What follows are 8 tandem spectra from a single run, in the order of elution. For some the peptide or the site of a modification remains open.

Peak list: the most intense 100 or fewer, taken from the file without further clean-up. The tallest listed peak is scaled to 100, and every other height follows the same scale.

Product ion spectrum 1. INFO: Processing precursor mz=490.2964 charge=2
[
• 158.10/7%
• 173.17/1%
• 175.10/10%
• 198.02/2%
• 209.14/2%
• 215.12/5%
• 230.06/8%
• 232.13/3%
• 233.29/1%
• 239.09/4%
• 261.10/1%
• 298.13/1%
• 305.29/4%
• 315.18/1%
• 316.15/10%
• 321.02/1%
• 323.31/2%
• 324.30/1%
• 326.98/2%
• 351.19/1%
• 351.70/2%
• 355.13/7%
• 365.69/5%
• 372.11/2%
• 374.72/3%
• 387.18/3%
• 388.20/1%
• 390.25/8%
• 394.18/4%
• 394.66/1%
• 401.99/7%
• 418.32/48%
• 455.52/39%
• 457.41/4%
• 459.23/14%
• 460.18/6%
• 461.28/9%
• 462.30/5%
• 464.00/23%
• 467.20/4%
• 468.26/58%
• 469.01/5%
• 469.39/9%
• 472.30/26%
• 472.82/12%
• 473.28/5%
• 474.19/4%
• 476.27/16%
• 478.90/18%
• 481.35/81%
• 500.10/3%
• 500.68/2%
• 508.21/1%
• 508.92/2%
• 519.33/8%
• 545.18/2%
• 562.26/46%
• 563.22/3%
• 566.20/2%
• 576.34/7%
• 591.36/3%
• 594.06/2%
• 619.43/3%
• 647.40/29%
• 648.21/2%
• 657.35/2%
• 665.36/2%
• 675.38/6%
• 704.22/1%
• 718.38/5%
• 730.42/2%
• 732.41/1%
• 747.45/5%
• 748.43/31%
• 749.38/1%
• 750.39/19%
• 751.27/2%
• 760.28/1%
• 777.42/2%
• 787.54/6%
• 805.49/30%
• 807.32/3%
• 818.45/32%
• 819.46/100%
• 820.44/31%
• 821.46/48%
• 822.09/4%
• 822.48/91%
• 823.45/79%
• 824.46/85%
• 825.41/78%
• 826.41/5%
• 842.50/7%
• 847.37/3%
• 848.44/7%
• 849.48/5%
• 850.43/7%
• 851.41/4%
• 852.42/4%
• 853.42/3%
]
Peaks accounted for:
- y1-NH3, 158.10
- y1, 175.10
- y2-NH3, 215.12
- y2, 232.13
- y3-NH3, 316.15
- y4-NH3, 387.18
- a1, 390.25
- b1, 418.32
- y5, 461.28
- p-H2O 2+, 481.35
- b2, 519.33
- y6, 562.26
- y6 isotope, 563.22
- b3, 576.34
- a4, 619.43
- b4, 647.40
- b4 isotope, 648.21
- b5-H2O, 730.42
- b5, 748.43
- b5 isotope, 749.38
- b6-H2O, 787.54
- b6, 805.49
Best hit: [TMTpro]-ITGATGR
Match confidence: 0.85
Could also be: n/a
Mods: a TMTpro tag on the N-terminus; Bond coverage: 6 of 6; Observed mass: 978.578 Da

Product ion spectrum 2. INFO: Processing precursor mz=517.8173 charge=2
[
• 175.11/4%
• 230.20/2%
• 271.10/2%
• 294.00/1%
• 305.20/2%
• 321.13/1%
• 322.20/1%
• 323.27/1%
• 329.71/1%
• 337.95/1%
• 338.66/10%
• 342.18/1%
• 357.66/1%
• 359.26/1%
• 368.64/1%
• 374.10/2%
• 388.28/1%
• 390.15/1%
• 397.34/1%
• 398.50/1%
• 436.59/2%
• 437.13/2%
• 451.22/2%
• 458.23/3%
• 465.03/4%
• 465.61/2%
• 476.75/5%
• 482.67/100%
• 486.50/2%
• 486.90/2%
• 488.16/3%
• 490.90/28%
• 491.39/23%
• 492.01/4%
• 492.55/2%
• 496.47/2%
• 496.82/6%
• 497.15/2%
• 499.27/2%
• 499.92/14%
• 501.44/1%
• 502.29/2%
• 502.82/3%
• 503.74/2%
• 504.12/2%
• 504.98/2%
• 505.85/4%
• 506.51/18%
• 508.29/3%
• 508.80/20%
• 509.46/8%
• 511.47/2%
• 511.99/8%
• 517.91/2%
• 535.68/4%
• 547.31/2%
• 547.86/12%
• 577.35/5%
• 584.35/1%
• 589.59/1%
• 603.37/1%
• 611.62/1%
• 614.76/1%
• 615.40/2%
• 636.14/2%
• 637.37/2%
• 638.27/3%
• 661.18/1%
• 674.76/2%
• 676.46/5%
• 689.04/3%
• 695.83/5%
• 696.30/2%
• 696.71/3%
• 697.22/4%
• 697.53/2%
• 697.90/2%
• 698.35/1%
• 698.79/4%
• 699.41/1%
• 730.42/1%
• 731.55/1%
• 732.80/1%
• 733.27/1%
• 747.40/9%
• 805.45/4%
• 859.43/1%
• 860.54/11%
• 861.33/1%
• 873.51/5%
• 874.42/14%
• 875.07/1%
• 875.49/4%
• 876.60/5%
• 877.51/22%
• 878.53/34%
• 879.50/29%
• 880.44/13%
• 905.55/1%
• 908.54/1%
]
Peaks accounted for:
- y1, 175.11
- y2-NH3, 271.10
- y4, 458.23
- p-H2O 2+, 508.80
- b3, 577.35
- b4, 676.46
- b5, 747.40
- b6, 860.54
Best hit: [TMTpro]-GSQVALR
Match confidence: 0.30
Could also be: n/a
Observed mass: 1033.620 Da

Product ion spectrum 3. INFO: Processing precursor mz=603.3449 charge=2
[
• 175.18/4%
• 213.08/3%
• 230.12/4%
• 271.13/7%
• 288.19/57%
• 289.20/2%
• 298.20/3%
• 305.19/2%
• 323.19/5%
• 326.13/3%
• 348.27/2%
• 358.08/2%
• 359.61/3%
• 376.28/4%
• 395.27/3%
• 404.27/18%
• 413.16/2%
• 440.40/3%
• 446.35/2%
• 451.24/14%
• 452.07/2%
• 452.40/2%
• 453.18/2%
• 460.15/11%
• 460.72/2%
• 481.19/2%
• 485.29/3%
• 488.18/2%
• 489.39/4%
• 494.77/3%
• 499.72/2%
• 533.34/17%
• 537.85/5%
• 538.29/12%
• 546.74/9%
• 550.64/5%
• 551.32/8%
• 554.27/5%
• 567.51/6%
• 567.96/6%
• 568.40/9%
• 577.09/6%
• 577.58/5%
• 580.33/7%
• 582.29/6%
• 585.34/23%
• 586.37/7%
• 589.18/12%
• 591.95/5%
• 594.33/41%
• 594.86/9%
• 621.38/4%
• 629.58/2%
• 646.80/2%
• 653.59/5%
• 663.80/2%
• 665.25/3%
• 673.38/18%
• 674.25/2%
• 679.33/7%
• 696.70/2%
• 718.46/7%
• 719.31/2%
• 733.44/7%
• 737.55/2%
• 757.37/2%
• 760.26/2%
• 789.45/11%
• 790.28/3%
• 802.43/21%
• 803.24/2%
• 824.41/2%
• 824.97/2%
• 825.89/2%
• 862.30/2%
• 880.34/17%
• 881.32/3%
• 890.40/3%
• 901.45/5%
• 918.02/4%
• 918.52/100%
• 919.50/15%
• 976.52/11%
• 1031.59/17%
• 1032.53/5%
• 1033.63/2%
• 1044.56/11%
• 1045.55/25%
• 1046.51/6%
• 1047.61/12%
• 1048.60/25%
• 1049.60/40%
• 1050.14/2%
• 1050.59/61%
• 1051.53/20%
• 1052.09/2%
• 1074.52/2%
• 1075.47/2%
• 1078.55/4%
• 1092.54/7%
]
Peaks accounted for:
- y1, 175.18
- y2, 288.19
- a1, 376.28
- b1, 404.27
- b2, 533.34
- y5-NH3, 585.34
- p-H2O 2+, 594.33
- y6, 673.38
- y6 isotope, 674.25
- b4, 718.46
- b4 isotope, 719.31
- b5, 789.45
- b5 isotope, 790.28
- y7, 802.43
- y7 isotope, 803.24
- b6-NH3, 901.45
- b6, 918.52
- b6 isotope, 919.50
- b7, 1031.59
- b7 isotope, 1032.53
Best hit: [TMTpro]-VEANAEIR
Match confidence: 0.70
Could also be: n/a
Observed mass: 1204.675 Da

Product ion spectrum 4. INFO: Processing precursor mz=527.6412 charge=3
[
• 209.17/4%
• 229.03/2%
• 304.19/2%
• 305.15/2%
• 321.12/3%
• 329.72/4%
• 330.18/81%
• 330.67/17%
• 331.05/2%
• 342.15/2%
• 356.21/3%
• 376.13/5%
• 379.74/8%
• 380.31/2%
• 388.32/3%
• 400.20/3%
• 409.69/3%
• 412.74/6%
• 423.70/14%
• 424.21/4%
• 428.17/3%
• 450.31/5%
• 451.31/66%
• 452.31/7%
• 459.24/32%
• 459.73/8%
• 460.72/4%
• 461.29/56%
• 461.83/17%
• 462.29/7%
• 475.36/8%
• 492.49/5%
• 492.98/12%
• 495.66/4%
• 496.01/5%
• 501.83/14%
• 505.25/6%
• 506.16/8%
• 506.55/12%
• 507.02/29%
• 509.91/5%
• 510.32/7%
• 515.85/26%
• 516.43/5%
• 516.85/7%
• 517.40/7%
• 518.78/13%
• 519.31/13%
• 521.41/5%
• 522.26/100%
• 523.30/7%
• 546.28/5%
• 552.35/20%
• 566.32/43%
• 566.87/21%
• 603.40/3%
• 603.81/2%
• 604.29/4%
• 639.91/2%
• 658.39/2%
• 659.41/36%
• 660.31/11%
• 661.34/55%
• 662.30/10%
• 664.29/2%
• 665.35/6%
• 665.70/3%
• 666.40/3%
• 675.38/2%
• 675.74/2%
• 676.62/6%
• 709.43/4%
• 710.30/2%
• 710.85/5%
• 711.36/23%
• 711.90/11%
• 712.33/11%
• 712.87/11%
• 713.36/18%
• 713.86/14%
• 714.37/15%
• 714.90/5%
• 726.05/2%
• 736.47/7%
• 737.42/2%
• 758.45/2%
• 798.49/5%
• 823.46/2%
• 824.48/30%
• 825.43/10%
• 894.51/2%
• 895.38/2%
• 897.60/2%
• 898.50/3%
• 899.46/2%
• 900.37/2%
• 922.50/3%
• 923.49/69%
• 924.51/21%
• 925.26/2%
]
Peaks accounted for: no ion series assigned
Best hit: unknown
Observed mass: 1579.902 Da

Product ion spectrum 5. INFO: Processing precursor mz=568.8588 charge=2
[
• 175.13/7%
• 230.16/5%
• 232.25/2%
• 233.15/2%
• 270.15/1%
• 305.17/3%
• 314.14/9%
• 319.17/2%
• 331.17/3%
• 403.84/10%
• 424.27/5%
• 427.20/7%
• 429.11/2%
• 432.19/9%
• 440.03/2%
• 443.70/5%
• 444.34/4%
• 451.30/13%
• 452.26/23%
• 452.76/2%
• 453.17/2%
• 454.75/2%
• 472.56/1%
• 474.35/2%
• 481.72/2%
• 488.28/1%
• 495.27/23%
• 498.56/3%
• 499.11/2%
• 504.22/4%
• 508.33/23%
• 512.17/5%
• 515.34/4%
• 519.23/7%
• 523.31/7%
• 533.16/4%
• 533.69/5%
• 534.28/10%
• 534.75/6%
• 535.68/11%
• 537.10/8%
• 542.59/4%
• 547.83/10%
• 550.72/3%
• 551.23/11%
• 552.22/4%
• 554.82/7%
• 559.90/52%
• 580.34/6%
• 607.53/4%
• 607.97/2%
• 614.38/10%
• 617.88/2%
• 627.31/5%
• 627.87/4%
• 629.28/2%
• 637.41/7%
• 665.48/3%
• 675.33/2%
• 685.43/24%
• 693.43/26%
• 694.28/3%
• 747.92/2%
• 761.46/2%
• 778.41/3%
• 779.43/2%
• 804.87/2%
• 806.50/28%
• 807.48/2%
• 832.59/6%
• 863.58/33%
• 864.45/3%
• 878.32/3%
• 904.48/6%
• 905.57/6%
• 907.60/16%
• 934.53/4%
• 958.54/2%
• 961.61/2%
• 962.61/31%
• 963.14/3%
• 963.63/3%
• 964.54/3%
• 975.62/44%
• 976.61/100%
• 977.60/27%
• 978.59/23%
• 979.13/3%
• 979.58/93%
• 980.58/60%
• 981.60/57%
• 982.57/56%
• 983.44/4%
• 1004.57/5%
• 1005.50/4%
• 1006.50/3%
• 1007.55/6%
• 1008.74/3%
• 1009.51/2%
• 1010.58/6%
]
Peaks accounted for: no ion series assigned
Best hit: not identified
Observed mass: 1135.703 Da

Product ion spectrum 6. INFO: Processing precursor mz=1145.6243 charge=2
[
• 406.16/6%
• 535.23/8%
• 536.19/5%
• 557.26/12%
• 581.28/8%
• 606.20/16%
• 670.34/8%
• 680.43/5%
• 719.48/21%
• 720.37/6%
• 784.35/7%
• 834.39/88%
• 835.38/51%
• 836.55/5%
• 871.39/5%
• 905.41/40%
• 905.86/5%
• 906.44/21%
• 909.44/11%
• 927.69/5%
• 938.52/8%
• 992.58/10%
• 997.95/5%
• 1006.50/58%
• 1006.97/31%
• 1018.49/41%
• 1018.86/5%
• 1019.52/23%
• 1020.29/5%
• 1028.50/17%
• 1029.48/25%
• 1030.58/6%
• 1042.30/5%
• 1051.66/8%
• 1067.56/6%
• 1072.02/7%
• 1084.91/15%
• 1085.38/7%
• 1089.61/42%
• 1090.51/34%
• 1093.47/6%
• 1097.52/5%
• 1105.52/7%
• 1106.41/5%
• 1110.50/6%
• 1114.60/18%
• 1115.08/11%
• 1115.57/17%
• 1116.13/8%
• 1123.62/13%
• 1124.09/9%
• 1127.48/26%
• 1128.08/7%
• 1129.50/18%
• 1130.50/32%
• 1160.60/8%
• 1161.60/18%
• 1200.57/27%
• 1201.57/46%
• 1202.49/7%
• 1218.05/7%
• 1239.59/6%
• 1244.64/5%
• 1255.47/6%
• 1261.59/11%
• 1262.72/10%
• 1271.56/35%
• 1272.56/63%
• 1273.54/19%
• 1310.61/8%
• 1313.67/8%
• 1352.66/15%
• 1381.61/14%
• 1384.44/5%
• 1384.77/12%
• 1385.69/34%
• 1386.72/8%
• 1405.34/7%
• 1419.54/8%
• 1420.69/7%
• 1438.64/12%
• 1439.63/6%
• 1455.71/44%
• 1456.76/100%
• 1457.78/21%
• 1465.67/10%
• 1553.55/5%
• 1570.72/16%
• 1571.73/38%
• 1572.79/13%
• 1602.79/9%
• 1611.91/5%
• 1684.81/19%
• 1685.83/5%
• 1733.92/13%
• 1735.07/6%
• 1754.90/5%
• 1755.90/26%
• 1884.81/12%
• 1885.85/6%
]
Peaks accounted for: no ion series assigned
Best hit: no confident match
Observed mass: 2289.234 Da

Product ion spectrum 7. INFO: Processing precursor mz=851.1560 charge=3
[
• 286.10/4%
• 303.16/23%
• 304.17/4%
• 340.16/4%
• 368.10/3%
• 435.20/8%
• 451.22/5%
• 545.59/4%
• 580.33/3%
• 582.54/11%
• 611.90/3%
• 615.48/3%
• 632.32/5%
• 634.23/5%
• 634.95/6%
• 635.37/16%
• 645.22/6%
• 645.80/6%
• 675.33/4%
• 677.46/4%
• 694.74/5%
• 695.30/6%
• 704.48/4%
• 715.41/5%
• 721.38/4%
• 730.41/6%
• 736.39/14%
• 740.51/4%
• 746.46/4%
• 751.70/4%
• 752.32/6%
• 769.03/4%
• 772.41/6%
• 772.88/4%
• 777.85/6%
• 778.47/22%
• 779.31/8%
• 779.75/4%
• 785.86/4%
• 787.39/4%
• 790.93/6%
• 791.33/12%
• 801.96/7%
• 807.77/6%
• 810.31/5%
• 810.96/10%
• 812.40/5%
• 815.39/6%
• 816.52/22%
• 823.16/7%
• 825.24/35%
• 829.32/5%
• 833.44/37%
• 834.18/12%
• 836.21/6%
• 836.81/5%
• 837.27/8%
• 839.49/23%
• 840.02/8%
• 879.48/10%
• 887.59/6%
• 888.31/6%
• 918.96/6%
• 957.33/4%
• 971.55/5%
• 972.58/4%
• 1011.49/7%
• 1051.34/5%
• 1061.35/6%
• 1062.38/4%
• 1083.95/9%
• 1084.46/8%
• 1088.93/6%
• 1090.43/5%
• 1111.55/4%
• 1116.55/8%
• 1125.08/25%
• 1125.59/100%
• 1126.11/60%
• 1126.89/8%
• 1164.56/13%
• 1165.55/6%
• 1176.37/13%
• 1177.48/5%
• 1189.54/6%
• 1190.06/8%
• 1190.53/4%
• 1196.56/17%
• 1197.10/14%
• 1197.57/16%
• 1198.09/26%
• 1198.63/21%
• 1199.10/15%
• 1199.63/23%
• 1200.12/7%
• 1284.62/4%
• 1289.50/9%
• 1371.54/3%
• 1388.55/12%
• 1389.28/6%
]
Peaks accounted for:
- y2, 303.16
- y6, 715.41
- y13 2+, 740.51
- b5, 787.39
- y14 2+, 791.33
- b7, 971.55
- b7 isotope, 972.58
- y10, 1111.55
- b19 2+, 1125.59
- b10, 1284.62
Best hit: [TMTpro]-ALANLLATPDRPLGEALLDQR
Match confidence: 0.65
Could also be: n/a
Observed mass: 2550.446 Da

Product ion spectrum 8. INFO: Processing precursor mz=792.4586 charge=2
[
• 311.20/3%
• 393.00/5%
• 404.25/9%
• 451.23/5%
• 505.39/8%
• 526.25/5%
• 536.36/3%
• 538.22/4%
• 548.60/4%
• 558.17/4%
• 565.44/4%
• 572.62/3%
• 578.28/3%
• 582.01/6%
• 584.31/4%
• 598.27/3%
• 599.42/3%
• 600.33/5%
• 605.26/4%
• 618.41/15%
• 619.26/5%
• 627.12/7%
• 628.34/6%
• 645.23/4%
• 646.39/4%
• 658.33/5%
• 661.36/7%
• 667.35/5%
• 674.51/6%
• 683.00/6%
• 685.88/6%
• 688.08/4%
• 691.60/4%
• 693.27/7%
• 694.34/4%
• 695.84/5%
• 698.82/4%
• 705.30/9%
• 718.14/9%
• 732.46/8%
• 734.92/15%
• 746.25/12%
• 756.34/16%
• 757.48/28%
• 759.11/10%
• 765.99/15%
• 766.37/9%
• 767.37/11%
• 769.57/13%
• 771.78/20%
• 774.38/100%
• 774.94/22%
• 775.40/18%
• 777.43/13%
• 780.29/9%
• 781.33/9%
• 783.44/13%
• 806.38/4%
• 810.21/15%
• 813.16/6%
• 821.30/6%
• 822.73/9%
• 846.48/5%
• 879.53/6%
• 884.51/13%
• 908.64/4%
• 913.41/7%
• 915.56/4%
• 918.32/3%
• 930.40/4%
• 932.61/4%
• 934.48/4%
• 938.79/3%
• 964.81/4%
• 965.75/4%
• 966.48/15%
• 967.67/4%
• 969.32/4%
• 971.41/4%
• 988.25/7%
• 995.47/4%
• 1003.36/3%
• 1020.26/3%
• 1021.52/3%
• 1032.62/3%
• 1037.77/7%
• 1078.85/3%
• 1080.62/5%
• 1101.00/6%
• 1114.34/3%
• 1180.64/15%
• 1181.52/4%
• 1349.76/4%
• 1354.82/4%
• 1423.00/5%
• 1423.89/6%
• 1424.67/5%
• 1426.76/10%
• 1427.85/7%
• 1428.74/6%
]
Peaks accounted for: no ion series assigned
Best hit: no peptide assigned
Observed mass: 1582.903 Da

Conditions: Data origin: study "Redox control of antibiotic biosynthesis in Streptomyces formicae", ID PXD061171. In terms of species, the sample is from Streptomyces formicae. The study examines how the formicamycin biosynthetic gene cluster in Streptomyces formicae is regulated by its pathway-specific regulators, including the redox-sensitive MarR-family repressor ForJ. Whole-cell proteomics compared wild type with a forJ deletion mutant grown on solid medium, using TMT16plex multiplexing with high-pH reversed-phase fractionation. Digestion of the proteins employed trypsin. The measurements used Orbitrap Eclipse as the mass spectrometer and CID for fragmentation. Low-resolution MS/MS; allow 0.5 m/z on fragment masses.